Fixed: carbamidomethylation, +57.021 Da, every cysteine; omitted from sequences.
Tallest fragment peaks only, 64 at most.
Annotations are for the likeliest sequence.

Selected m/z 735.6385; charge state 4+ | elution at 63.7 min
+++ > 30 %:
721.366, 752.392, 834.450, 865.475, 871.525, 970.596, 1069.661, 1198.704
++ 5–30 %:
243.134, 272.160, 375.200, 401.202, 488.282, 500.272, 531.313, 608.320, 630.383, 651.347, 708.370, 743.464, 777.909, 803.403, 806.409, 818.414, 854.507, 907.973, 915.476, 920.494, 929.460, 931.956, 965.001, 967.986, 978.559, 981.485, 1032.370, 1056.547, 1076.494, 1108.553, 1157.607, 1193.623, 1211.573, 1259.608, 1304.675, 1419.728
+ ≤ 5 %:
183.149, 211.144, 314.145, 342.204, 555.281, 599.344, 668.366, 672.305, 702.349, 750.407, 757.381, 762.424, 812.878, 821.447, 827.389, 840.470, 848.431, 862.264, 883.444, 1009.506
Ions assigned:
y3 375.200
y4 488.282
y5 651.347
y6 752.392
y7 865.475
y8 978.559
y13^2 721.366
y14^2 777.909
y15^2 834.450
y16^2 907.973
y17^2 965.001
b8 883.444
b18^2 981.485
b10-NH3 1108.553
Possible identities:
1. VPLLEDESKNFLLPESGAILTYLAER plus a sodium ion in place of a proton (+21.982 Da), site not determined | 0.40
2. anything else | 0.60
Measured neutral mass: 2938.525 Da

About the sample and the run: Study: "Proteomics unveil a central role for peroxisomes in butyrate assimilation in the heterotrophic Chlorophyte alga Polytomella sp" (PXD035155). Taxonomy: Polytomella sp. SAG 198.80. The sample: strain: SAG 198.80; material: cells; medium: HBP medium with butyrate (1 gC/L); time: exponential growth phase. Proteins were subjected to digestion with trypsin. Mass spectrometer used: Q Exactive HF.